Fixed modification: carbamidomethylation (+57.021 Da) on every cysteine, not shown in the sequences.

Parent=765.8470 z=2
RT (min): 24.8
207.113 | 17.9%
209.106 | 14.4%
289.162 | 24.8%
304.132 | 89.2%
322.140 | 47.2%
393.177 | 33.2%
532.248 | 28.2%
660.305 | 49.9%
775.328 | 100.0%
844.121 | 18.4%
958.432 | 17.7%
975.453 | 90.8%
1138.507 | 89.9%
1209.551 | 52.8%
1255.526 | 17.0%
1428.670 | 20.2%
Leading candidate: SSFAYK(+72.02)DQNENR (prob. 0.90)
Mods: lactylation on K6
Formula: C64H95N19O25
Error: +3.1 ppm
Matched intensity: 88%
Backbone bonds with an ion: 7 of 11
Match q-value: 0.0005
From protein: Protein SCAF11 (SCAF11, Q99590)
Precursor neutral mass: 1529.679 Da
Annotation: 775.33 (y6), 975.45 (y7), 1138.51 (y8), 304.13 (b3-H2O), 1209.55 (y9), 660.31 (y5), 322.14 (b3), 393.18 (b4), 532.25 (y4), 289.16 (y2), 958.43 (y7-NH3)

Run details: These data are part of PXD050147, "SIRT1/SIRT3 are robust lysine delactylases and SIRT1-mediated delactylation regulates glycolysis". Sample origin: Homo sapiens. Recorded for this sample: strain: HepG2; material: cells; health: hepatoblastoma; genotype: wild type; extract: lysine lactylation peptide enrichment (pan anti-Kla). The protease used was trypsin. Instrument = Q Exactive HF; fragmentation = HCD.